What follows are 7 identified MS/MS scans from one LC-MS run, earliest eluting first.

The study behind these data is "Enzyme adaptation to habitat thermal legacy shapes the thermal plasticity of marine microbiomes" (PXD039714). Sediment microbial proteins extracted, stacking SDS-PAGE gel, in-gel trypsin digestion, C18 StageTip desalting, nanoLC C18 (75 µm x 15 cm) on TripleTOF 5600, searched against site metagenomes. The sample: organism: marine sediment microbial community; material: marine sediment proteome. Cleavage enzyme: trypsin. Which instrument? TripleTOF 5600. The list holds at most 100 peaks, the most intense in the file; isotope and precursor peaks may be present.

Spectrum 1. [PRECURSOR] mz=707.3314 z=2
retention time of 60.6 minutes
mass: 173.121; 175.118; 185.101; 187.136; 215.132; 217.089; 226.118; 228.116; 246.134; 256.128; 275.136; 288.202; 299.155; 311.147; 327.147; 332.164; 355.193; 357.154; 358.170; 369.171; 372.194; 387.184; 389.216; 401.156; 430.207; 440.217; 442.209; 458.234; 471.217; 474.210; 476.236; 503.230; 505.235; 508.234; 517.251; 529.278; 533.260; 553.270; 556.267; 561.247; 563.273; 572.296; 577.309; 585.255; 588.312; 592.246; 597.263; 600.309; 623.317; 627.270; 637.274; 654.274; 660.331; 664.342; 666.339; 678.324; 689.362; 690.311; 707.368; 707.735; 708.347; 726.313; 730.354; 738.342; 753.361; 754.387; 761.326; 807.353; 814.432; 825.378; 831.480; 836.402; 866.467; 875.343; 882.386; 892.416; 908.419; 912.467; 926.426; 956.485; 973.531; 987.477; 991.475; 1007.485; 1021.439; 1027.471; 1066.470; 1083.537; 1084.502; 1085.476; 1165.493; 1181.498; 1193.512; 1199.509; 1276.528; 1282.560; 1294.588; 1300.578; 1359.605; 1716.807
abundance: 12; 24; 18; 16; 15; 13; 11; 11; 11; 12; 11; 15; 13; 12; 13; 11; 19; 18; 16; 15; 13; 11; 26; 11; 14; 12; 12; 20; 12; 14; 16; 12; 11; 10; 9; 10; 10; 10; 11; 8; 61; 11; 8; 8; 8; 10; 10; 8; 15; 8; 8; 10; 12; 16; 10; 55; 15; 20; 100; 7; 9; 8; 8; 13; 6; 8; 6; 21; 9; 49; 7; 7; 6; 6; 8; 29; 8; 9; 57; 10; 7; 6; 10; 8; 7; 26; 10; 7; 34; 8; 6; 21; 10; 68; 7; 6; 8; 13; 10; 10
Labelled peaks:
175.12	y1
369.17	b4-H2O
372.19	y3-NH3
387.18	b4
389.22	y3
458.23	y4-H2O
505.24	y9-H2O(2+)
563.27	y5
807.35	y7-H2O
825.38	y7
908.42	y8-H2O
926.43	y8
1027.47	y9
1066.47	y10-H2O
1084.50	y10
1181.50	y11-H2O
1199.51	y11
1282.56	y12-H2O
1300.58	y12
Peptide: LTDGTTFDSSVDR
Posterior probability: 0.99
Other candidates: none found
PTMs: none
Monoisotopic mass: 1412.6420 Da

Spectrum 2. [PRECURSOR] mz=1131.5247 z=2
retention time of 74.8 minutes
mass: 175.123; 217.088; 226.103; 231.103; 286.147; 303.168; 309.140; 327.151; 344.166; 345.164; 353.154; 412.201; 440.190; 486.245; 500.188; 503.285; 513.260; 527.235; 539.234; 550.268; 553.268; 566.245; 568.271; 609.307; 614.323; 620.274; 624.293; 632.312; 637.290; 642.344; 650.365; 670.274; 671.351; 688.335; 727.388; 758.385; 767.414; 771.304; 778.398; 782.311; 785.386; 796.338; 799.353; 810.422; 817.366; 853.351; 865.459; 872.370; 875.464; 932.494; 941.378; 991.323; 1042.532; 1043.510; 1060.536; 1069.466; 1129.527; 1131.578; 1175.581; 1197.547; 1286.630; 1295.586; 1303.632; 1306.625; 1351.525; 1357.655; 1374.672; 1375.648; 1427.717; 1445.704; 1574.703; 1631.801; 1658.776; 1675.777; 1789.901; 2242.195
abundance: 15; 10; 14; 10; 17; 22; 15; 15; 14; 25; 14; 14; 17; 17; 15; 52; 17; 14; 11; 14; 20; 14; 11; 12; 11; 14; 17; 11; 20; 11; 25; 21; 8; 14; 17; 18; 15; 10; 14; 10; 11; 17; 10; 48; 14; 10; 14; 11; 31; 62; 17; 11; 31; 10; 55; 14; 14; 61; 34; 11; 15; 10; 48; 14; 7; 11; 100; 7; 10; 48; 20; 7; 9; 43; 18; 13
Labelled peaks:
286.15	y2-NH3
503.29	y4
650.37	y5
670.27	b6-H2O
875.46	y7
932.49	y8
941.38	b9-H2O
1042.53	y9-H2O
1043.51	y9-NH3
1060.54	y9
1069.47	b10-H2O
1175.58	y10
1286.63	y11-NH3
1303.63	y11
1357.66	y12-NH3
1374.67	y12
1427.72	y13-H2O
1445.70	y13
1658.78	y15-NH3
1675.78	y15
Peptide: TDQQNTEAAQDQGPQFSLQR
Posterior probability: 0.99
Other candidates: none found
PTMs: none
Monoisotopic mass: 2261.0309 Da

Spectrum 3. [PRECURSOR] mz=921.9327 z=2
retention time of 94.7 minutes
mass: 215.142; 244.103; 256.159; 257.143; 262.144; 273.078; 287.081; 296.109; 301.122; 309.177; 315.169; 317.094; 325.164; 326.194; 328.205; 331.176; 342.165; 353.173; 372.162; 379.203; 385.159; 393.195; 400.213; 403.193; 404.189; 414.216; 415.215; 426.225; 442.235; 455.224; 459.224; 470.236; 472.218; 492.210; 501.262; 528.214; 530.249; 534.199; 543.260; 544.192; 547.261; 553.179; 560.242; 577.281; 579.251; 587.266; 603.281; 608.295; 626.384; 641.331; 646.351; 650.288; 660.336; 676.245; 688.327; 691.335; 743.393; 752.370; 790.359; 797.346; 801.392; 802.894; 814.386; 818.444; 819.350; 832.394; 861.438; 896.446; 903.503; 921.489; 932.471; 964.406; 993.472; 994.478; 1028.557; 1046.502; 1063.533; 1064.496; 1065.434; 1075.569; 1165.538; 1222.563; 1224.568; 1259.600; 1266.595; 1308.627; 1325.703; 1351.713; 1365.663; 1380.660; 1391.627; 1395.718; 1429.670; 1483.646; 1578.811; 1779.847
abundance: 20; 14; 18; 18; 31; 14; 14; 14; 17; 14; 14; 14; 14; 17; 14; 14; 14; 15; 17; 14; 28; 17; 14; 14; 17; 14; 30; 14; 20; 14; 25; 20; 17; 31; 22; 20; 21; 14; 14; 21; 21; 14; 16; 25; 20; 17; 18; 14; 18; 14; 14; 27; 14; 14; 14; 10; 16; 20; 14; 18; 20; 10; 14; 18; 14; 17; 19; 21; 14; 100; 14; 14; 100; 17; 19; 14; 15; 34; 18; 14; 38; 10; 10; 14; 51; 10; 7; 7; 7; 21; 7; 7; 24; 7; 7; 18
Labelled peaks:
492.21	y4
560.24	b5-NH3
650.29	y6
797.35	y7
832.39	b8-H2O
993.47	y9
994.48	y9 M+1
1046.50	b10
1064.50	y10
1165.54	y11
1266.60	y12
1429.67	y13
Peptide: IGDQYTTAPVFASDDSR
Posterior probability: 0.90
Other candidates: none found
PTMs: none
Monoisotopic mass: 1841.8432 Da

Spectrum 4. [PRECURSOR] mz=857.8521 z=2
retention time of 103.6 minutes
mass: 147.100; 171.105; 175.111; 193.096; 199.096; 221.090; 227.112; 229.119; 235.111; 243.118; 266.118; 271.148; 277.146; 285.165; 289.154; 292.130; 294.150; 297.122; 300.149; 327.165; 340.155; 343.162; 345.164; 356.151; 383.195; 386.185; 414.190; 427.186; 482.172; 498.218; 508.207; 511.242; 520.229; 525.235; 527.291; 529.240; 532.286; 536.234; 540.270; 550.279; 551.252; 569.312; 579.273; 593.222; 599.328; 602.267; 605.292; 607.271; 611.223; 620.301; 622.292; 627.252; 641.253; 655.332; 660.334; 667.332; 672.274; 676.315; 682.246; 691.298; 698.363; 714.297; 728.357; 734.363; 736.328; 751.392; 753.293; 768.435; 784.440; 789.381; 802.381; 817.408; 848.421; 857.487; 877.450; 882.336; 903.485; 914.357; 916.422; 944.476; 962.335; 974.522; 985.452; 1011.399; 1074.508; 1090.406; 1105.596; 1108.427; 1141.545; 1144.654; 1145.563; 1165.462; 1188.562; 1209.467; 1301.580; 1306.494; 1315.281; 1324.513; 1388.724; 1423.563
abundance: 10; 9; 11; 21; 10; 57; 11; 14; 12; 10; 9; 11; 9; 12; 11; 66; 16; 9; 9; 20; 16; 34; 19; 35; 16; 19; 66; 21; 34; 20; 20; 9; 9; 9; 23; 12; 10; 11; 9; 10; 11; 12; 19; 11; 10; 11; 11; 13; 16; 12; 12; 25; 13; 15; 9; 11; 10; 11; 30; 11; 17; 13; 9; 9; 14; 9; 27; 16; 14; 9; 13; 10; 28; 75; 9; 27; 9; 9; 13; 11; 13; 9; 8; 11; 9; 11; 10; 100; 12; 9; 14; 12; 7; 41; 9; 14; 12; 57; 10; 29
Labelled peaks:
193.10	a2
221.09	b2
292.13	b3
343.16	int AAEA
482.17	y4
498.22	int PEEAA
579.27	a6
607.27	b6
611.22	y5
682.25	y6
753.29	y7
882.34	y8
1090.41	y10-H2O
1108.43	y10
1209.47	y11
1306.49	y12-H2O
1324.51	y12
1423.56	y13
Peptide: GYAVDTPEEAAEAC[+45.9877]DK
Posterior probability: 0.90
Other candidates: none found

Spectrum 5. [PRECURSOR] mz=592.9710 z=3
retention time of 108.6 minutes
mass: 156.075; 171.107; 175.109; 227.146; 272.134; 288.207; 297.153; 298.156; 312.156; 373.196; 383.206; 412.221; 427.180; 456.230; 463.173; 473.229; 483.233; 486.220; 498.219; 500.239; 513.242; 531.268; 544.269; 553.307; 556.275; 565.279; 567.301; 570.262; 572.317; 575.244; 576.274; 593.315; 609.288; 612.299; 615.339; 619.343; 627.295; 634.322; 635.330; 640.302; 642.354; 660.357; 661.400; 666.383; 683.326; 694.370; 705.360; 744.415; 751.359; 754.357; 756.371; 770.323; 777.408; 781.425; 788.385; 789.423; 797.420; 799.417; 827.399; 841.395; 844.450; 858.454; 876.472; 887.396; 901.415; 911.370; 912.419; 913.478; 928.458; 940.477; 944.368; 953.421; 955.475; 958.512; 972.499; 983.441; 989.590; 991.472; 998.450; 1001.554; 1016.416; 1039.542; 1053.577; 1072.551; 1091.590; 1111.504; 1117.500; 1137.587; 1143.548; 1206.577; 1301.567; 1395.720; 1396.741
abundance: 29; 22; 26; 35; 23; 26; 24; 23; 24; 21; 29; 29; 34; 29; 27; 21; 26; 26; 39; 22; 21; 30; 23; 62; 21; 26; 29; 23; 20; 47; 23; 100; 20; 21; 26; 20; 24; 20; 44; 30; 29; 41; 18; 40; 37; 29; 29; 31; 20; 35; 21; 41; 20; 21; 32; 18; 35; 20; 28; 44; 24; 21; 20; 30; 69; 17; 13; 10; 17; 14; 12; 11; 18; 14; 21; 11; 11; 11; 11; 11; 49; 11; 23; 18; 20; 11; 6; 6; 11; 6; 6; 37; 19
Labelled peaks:
156.08	y1
383.21	y4
553.31	y6
570.26	b6
666.38	y7
770.32	b8
777.41	y8-NH3
912.42	b10
983.44	b11
1111.50	b12
1206.58	b13-H2O
Peptide: ASNPAEAEAAAQIAVVGAH
Posterior probability: 0.90
Other candidates: none found
PTMs: none
Monoisotopic mass: 1775.8802 Da

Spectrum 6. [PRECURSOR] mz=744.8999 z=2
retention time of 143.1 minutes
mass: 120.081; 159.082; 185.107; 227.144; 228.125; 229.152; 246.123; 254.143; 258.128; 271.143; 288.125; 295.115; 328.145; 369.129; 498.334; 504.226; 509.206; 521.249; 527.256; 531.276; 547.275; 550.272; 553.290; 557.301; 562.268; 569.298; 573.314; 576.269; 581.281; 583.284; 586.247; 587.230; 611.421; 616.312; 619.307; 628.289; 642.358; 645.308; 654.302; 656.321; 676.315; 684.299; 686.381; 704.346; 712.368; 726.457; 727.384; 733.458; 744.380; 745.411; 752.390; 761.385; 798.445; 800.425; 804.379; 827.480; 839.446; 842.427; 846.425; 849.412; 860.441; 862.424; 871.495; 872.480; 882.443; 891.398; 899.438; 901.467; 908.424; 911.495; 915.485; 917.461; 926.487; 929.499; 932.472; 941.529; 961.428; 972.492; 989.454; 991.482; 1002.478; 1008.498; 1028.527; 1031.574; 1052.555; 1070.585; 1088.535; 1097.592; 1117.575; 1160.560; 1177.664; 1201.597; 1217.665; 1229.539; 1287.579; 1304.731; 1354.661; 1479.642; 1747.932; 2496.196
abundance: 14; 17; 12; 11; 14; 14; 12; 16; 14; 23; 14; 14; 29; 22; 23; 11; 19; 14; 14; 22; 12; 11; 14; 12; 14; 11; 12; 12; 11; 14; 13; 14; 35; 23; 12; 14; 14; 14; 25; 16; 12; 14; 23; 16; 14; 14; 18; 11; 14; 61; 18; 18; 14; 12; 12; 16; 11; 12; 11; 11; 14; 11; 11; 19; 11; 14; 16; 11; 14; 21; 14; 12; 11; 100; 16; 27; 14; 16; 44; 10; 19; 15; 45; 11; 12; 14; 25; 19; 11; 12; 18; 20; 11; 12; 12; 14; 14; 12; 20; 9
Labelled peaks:
120.08	imm F
498.33	y4
611.42	y5
726.46	y6
941.53	y8
991.48	b9
1052.56	y9-H2O
1070.59	y9
1088.54	b10
1201.60	b11
1217.67	y10
Peptide: IASFENTDLPLIR
Posterior probability: 0.90
Other candidates: none found
PTMs: none
Monoisotopic mass: 1487.7984 Da

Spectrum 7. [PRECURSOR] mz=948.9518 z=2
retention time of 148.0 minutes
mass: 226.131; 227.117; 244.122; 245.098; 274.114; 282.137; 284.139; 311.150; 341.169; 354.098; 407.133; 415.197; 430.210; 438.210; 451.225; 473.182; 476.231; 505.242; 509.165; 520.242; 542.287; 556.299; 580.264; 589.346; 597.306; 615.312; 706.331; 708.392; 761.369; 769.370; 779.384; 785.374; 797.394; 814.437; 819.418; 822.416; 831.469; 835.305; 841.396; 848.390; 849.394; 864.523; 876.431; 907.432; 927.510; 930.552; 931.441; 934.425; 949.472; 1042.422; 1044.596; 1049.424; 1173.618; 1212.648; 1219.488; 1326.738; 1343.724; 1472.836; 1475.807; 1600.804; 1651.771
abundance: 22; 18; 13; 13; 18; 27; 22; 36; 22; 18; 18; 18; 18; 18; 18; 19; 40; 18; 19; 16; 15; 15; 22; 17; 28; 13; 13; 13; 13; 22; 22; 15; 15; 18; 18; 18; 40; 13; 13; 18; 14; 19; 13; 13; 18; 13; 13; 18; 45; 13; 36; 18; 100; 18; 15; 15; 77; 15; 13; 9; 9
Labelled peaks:
354.10	b3
814.44	y7-NH3
831.47	y7
835.31	b8-H2O
930.55	y8
1044.60	y9
1049.42	b10-NH3
1173.62	y10
1343.72	y12
1600.80	y15
Peptide: FC[+45.9877]GAEGLENVQNLSTLR
Posterior probability: 0.90
Other candidates: none found